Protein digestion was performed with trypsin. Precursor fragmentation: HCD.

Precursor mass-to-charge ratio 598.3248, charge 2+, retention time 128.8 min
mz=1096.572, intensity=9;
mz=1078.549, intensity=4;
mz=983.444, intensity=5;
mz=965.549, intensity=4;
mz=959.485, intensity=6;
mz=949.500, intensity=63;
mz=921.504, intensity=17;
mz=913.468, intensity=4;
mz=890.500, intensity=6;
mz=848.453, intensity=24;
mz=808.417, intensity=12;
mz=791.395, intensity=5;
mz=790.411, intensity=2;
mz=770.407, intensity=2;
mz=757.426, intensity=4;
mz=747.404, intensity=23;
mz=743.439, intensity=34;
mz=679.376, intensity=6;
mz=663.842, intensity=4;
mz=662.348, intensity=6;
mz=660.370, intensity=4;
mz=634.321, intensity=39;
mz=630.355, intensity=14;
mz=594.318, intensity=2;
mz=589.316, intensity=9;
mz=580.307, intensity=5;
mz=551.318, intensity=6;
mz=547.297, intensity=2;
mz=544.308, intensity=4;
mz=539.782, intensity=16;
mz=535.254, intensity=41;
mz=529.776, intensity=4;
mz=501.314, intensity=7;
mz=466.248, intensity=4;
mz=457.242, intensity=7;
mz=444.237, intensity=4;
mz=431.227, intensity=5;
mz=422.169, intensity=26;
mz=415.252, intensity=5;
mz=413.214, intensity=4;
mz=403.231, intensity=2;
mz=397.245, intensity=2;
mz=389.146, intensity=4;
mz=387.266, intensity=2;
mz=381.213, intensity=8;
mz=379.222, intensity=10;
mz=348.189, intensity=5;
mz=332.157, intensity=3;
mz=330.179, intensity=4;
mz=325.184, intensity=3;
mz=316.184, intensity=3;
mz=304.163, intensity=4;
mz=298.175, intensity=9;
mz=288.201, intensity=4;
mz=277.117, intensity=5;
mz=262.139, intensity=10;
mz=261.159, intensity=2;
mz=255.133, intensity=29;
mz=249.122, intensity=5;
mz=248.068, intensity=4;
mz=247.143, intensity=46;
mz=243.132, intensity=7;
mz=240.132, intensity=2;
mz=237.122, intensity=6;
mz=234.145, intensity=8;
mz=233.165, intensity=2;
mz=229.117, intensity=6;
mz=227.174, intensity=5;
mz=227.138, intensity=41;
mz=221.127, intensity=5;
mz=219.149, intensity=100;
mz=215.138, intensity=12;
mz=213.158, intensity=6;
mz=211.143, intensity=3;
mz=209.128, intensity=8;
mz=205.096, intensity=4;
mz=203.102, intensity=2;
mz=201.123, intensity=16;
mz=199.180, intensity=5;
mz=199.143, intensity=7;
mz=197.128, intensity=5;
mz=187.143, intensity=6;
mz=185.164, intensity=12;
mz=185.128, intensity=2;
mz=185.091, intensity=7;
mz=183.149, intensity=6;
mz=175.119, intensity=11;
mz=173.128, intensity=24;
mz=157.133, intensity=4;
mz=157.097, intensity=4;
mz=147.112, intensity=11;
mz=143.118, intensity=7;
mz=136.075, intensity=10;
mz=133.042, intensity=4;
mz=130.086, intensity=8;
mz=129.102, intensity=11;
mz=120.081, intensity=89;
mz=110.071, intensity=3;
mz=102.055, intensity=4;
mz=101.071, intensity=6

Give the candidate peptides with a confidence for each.
VFTTLVLC[Carbamidomethyl]DK
Match confidence: 99%
Lower-ranked matches: -

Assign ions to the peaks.
147.112: y1 +K, 262.139: y2 +D, 422.169: y3 +C[Carbamidomethyl], 535.254: y4 +L, 634.321: y5 +V, 747.404: y6 +L, 848.453: y7 +T, 949.500: y8 +T, 1096.572: y9 +F, 247.143: b2 +VF, 348.189: b3 +T, 129.102: y1-H2O, 130.086: y1-NH3, 466.248: y8-H2O^2, 1078.549: y9-H2O, 539.782: y9-H2O^2, 330.179: b3-H2O, 431.227: b4-H2O, 544.308: b5-H2O, 219.149: a2, 589.316: prec-H2O^2, 185.091: int(TT-H2O), 185.164: int(LV-CO), 187.143: int(TL-CO), 197.128: int(TL-H2O), 203.102: int(TT), 213.158: int(LV), 215.138: int(TL), 221.127: int(FT-CO), 249.122: int(FT), 298.175: int(TTL-H2O), 316.184: int(TTL), 389.146: int(LC[Carbamidomethyl]D), 415.252: int(TTLV), 120.081: imm(F), 133.042: imm(C(cam))